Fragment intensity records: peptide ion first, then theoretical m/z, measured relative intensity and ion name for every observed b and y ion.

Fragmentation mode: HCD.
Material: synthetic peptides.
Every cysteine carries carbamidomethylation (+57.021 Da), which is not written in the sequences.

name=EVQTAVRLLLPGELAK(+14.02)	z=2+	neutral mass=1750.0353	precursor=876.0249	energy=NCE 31
161.128;330 = y1
229.118;20 = b2
232.166;360 = y2
345.250;470 = y3
357.177;20 = b3
458.225;20 = b4
474.292;20 = y4
529.262;20 = b5
531.314;40 = y5
562.345;50 = b10 2+
628.366;999 = y6
647.416;20 = y12 2+
697.940;60 = y13 2+
703.904;20 = b13 2+
741.451;250 = y7
761.969;160 = y14 2+
784.431;80 = b7
811.504;380 = y15 2+
854.535;130 = y8
897.515;50 = b8
967.619;130 = y9
1010.599;230 = b9
1123.683;939 = b10
1220.736;20 = b11
1222.788;20 = y11
1277.758;30 = b12
1394.873;50 = y13
1406.800;460 = b13
1519.884;140 = b14
1522.932;20 = y14
1590.921;240 = b15

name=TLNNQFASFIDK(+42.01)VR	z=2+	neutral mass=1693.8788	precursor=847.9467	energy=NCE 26
175.119;150 = y1
215.139;150 = b2
274.187;90 = y2
329.182;90 = b3
443.225;130 = b4
444.293;140 = y3
559.320;330 = y4
571.283;200 = b5
626.838;20 = y10 2+
672.404;260 = y5
683.859;30 = y11 2+
718.352;80 = b6
740.881;90 = y12 2+
789.389;50 = b7
797.423;20 = y13 2+
819.472;330 = y6
876.421;20 = b8
906.504;789 = y7
977.541;999 = y8
1023.489;10 = b9
1124.610;929 = y9
1136.573;20 = b10
1252.668;220 = y10
1366.711;170 = y11
1480.754;90 = y12

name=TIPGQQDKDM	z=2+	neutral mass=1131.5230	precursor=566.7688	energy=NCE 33
150.058;50 = y1
215.139;110 = b2
265.085;60 = y2
393.180;40 = y3
459.703;999 = y8 2+
508.207;40 = y4
636.266;40 = y5
764.324;20 = y6
821.346;100 = y7
918.399;390 = y8

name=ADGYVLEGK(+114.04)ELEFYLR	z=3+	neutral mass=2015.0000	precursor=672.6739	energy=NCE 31
175.119;290 = y1
187.071;440 = b2
244.093;350 = b3
288.203;260 = y2
299.671;20 = y4 2+
407.156;260 = b4
451.266;490 = y3
506.225;130 = b5
588.780;20 = b10 2+
598.335;919 = y4
606.325;180 = y8 2+
619.309;60 = b6
634.835;480 = y9 2+
699.357;370 = y10 2+
727.377;999 = y5
755.899;799 = y11 2+
805.433;609 = y12 2+
840.461;659 = y6
886.965;80 = y13 2+
915.475;210 = y14 2+
969.504;729 = y7
972.989;90 = y15 2+
1047.510;30 = b9
1176.553;40 = b10
1211.642;100 = y8
1268.663;390 = y9
1397.706;180 = y10
1510.790;70 = y11

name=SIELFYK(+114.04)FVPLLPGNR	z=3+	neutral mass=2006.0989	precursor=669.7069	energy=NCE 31
175.119;30 = y1
201.123;140 = b2
222.122;40 = y4 2+
278.664;10 = y5 2+
330.166;140 = b3
346.183;10 = y3
383.732;240 = y7 2+
433.266;20 = y8 2+
443.236;579 = y4
556.320;170 = y5
590.318;60 = b5
669.404;110 = y6
669.858;20 = b10 2+
709.401;20 = y11 2+
753.382;30 = b6
766.457;999 = y7
782.942;10 = b12 2+
995.520;40 = b7
1012.594;60 = y9
1142.588;60 = b8
1241.656;30 = b9

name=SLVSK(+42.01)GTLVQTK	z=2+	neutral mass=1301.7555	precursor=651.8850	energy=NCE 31
147.113;50 = y1
201.123;999 = b2
248.160;170 = y2
300.192;210 = b3
358.203;140 = b7 2+
376.219;260 = y3
387.224;40 = b4
458.777;140 = y8 2+
475.287;230 = y4
502.293;180 = y9 2+
551.827;100 = y10 2+
557.329;20 = b5
588.372;130 = y5
689.419;130 = y6
715.398;10 = b7
746.441;909 = y7
828.483;10 = b8
916.546;230 = y8
1003.578;769 = y9
1102.647;220 = y10

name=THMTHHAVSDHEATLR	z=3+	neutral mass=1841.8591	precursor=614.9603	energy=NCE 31
175.119;110 = y1
239.114;999 = b2
288.203;20 = y2
363.698;230 = y6 2+
370.154;340 = b3
373.164;250 = b6 2+
389.251;50 = y3
408.682;300 = b7 2+
421.212;30 = y7 2+
458.216;80 = b8 2+
460.288;260 = y4
464.728;130 = y8 2+
471.202;90 = b4
501.732;20 = b9 2+
514.262;90 = y9 2+
549.781;130 = y10 2+
559.246;90 = b10 2+
589.330;300 = y5
608.261;120 = b5
618.310;490 = y11 2+
627.775;50 = b11 2+
686.839;270 = y12 2+
692.297;70 = b12 2+
726.389;360 = y6
727.815;30 = b13 2+
737.363;360 = y13 2+
745.320;90 = b6
802.884;979 = y14 2+
816.357;50 = b7
834.881;20 = b15 2+
841.416;130 = y7
871.413;30 = y15 2+
915.425;40 = b8
928.448;470 = y8
1027.517;410 = y9
1098.554;400 = y10
1117.484;90 = b10
1235.613;150 = y11